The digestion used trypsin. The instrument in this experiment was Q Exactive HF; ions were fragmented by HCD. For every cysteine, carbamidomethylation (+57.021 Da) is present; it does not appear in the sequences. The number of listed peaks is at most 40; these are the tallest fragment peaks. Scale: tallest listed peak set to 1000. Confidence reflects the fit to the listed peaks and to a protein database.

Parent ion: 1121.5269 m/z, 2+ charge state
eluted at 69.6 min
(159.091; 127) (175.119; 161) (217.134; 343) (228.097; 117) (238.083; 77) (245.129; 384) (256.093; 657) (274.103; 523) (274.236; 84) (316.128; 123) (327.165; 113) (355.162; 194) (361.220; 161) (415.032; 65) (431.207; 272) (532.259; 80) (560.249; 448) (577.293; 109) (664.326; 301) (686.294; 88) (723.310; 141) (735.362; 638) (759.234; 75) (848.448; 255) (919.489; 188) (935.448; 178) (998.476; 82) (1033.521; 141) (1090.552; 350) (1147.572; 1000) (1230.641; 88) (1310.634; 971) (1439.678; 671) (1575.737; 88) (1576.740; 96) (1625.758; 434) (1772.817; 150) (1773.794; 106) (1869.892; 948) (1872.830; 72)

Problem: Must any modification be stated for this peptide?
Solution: No modification to report.

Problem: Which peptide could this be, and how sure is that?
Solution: {"DGTVPFWEYGGNAIASSESVR": "almost certain, 99%"}

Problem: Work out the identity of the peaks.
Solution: [(175.119, "y1+"), (361.220, "y3+"), (577.293, "y5+"), (664.326, "y6+"), (735.362, "y7+"), (848.448, "y8+"), (919.489, "y9+"), (1033.521, "y10+"), (1090.552, "y11+"), (1147.572, "y12+"), (1310.634, "y13+"), (1439.678, "y14+"), (1625.758, "y15+"), (1772.817, "y16+"), (1869.892, "y17+"), (935.448, "y17++"), (274.103, "b3+"), (256.093, "b3-H2O+"), (355.162, "b4-H2O+"), (217.134, "PF-CO internal"), (245.129, "PF internal"), (316.128, "WE internal"), (431.207, "PFW internal"), (560.249, "PFWE internal"), (723.310, "PFWEY internal"), (159.091, "immonium W")]

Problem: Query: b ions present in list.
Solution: b3.